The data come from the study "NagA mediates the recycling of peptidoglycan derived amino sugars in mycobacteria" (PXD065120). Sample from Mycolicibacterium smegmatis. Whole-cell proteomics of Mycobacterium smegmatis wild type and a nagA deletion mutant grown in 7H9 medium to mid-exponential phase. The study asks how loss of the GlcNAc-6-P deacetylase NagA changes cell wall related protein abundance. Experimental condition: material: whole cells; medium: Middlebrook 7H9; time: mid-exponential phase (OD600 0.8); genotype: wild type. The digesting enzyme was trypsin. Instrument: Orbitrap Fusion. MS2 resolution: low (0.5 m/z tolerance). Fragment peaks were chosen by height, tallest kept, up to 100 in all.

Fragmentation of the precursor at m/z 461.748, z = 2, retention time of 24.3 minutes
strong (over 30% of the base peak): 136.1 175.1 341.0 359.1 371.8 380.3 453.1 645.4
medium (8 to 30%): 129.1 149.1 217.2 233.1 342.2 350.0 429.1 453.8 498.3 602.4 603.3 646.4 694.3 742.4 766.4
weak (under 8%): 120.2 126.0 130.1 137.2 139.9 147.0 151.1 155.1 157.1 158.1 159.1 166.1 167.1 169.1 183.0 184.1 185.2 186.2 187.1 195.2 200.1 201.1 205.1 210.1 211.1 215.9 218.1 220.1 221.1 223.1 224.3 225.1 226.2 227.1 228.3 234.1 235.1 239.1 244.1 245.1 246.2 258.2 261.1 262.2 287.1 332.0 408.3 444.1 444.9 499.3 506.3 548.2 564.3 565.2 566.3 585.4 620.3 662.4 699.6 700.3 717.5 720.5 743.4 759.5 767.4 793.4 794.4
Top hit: YPFRPSR, 0.99
Monoisotopic mass: 921.4821 Da
Intensity explained: 39%
Backbone bonds with an ion: 5 of 6
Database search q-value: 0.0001
Precursor neutral mass: 921.481 Da
Fragment ions:
359.1	y3
380.3	a3 or y6++
453.1	parent-H2O++
175.1	y1
742.4	y6-NH3
233.1	a2
498.3	y4-NH3
408.3	b3
261.1	b2
743.4	y6-NH3 iso1
564.3	b4
245.1	y2-NH3
158.1	y1-NH3
662.4	y5
759.5	y6
499.3	y4-NH3 iso1
157.1	y1-H2O